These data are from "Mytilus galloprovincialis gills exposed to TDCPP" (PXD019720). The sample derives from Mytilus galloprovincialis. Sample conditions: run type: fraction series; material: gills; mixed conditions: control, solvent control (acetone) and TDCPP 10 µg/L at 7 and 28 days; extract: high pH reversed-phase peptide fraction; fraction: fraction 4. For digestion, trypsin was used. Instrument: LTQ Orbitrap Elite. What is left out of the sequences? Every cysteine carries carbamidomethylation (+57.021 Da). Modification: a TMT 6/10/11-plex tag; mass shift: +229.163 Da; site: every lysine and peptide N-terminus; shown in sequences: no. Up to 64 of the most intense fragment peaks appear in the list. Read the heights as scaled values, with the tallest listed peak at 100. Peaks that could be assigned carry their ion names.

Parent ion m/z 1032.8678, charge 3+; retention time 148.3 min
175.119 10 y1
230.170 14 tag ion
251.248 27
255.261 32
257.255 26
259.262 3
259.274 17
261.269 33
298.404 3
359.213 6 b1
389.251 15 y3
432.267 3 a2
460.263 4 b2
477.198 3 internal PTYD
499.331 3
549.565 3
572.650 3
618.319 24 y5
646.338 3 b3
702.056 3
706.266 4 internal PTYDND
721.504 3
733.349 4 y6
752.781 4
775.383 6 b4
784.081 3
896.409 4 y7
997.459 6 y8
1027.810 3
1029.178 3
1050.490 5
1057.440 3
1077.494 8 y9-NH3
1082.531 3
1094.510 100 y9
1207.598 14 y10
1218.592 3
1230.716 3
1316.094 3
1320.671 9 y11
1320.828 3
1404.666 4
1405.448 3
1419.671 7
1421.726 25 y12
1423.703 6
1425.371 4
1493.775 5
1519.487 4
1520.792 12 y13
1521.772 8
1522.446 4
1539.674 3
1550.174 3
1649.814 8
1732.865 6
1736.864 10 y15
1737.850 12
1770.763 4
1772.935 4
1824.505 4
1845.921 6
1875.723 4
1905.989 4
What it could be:
1) ETWENKNSEVTLIPTYDNDTLR (0.99)
Modified residues: only the fixed ones; Elemental formula: C130[13C]8H216N32[15N]2O46; Calculated monoisotopic mass: 3095.5817 Da; Precursor mass error: -0.0 ppm; Explained intensity: 49%; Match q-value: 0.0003; Protein's organism: Mytilus galloprovincialis; Stretches of unproven order: N5-N7, S8-E9, N18-D19, T20-L21